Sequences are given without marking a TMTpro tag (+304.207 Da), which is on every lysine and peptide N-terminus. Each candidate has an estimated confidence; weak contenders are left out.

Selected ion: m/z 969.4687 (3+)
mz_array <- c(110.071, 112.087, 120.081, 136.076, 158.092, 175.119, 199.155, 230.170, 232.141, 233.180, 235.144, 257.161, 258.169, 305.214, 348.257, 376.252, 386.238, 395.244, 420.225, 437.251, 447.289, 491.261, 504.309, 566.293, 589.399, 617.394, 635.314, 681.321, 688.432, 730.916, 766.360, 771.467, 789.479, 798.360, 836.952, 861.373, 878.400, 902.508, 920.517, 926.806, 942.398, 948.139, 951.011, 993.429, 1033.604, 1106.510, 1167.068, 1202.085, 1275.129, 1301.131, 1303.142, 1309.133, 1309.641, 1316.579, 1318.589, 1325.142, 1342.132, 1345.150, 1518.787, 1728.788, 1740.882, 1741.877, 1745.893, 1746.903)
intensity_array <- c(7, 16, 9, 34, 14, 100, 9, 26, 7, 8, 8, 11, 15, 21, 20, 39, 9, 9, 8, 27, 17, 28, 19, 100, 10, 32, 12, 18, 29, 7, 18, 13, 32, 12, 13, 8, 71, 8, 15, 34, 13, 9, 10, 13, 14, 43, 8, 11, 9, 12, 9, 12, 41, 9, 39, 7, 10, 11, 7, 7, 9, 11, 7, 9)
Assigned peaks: {"y1": 175.119, "y4": 566.293, "y7-CH4SO": 878.400, "y9-CH4SO": 1106.510, "b1": 376.252, "y11-CH4SO": 1318.589, "imm Y": 136.076, "b6": 789.479, "b4": 617.394, "b5": 688.432, "y3": 437.251, "cleaved tag": 305.214, "a1": 348.257, "b3": 504.309, "y5": 681.321, "b2": 447.289, "imm R-NH3": 112.087, "b7": 920.517, "b8": 1033.604, "y1-NH3": 158.092, "y8-CH4SO": 993.429, "y7": 942.398, "b6-H2O": 771.467, "y2-NH3": 257.161, "a4": 589.399, "precursor-CH4SO 3+": 948.139, "y3-NH3": 420.225, "b7-H2O": 902.508}
First choice: AAGLATMISTM[Oxidation]RPDIDNM[Oxidation]DEYVR
Confidence: 99%
Elemental formula: C115[13C]7H201N31[15N]2O42S3
Error: -3.5 ppm
Source protein: Splicing factor 3B subunit 1 (SF3B1, O75533)
Protein positions: 603-625
Taxon: Homo sapiens
Neutral mass: 2905.384 Da

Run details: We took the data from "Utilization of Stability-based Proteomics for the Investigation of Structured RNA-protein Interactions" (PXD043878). Sample species: Homo sapiens. The sample: strain: LNCaP; material: nuclear lysate. Digestion was done with trypsin. The mass spectrometer used was Orbitrap Exploris 480, with HCD as the fragmentation method.